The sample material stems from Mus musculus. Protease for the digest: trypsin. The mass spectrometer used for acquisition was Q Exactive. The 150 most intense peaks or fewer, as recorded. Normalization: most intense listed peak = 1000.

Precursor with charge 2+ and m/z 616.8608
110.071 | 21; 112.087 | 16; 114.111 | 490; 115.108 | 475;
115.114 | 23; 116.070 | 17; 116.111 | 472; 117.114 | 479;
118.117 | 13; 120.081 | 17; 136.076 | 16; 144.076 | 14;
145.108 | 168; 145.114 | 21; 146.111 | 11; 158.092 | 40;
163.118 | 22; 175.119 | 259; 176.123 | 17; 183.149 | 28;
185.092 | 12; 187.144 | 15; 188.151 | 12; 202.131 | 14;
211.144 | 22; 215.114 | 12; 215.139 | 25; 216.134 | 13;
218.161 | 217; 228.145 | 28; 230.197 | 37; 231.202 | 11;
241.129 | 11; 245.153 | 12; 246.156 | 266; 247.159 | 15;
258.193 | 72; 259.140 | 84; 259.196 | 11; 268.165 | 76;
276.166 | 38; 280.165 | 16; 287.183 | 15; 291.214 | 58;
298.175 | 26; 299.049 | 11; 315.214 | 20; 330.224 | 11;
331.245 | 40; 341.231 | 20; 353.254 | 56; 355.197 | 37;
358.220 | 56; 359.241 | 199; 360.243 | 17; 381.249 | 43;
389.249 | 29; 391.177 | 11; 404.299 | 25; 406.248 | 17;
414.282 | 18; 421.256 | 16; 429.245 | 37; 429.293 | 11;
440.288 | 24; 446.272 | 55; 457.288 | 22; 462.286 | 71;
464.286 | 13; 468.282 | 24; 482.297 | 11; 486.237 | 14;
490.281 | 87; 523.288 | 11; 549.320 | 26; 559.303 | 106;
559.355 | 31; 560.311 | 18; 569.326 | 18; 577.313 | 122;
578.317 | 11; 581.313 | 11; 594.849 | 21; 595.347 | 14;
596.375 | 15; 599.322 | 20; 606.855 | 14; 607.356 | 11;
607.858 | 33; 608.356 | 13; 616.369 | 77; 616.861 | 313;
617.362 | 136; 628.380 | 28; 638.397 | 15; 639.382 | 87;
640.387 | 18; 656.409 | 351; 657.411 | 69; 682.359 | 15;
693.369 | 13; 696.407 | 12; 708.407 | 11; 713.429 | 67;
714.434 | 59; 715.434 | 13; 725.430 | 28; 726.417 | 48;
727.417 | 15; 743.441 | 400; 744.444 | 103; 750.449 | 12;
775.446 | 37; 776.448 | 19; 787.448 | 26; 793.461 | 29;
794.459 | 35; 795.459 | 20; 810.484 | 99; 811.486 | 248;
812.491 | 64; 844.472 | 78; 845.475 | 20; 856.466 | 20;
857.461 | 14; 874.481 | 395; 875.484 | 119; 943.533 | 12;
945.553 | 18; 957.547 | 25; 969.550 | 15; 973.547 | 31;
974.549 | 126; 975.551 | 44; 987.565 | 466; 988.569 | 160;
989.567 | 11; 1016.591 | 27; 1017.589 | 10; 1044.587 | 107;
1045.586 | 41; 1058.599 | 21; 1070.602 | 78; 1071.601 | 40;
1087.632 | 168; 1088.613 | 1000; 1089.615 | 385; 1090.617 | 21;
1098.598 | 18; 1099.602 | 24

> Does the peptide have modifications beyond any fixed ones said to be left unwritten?
Yes, the peptide has an iTRAQ 4-plex tag on the N-terminus.

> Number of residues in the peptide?
10 residues.

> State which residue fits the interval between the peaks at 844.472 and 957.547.
The gap equals 113.075 and corresponds to leucine or isoleucine (L/I), which has a residue mass of 113.084.

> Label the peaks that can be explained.
112.087 = imm R-NH3; 114.111 = reporter ion; 115.108 = reporter ion; 115.114 = reporter ion; 116.111 = reporter ion; 117.114 = reporter ion; 118.117 = reporter ion iso1; 145.108 = tag ion; 146.111 = tag ion iso1; 158.092 = y1-NH3+; 175.119 = y1+; 176.123 = y1+ iso1; 183.149 = int(PL-CO); 185.092 = int(SP); 187.144 = int(IT-CO); 211.144 = int(PL); 215.139 = int(IT); 218.161 = a1+; 246.156 = b1+; 247.159 = b1+ iso1; 259.140 = y2-NH3+; 268.165 = int(PLG); 276.166 = y2+; 280.165 = int(SPL-H2O); 298.175 = int(SPL); 331.245 = a2+; 341.231 = b2-H2O+; 355.197 = int(SPLG); 359.241 = b2+; 360.243 = b2+ iso1; 381.249 = int(PLGI); 389.249 = y3+; 429.245 = y4-NH3+; 446.272 = y4+; 462.286 = a3+; 482.297 = int(PLGIT); 490.281 = b3+; 549.320 = a4+; 559.303 = b4-H2O+; 559.355 = y5+; 560.311 = b4-H2O+ iso1; 577.313 = b4+; 578.317 = b4+ iso1; 607.858 = prec-H2O++; 608.356 = prec-H2O++ iso1; 616.861 = prec++; 617.362 = prec++ iso1; 638.397 = y6-H2O+; 639.382 = y6-NH3+; 640.387 = y6-NH3+ iso1; 656.409 = y6+; 657.411 = y6+ iso1; 725.430 = y7-H2O+; 726.417 = y7-NH3+; 727.417 = y7-NH3+ iso1; 743.441 = y7+; 744.444 = y7+ iso1; 787.448 = b6+; 844.472 = b7+; 845.475 = b7+ iso1; 856.466 = y8-H2O+; 874.481 = y8+; 875.484 = y8+ iso1; 957.547 = b8+; 969.550 = y9-H2O+; 987.565 = y9+; 988.569 = y9+ iso1; 989.567 = y9+ iso2; 1058.599 = b9+

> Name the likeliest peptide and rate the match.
{"(itraq4)-TLMSPLGITR": "99%"}

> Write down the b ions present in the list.
b1, b2, b3, b4, b6, b7, b8 and b9.

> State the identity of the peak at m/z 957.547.
At m/z 957.547: b8+, corresponding to the first 8 residues (TLMSPLGI), charge 1+.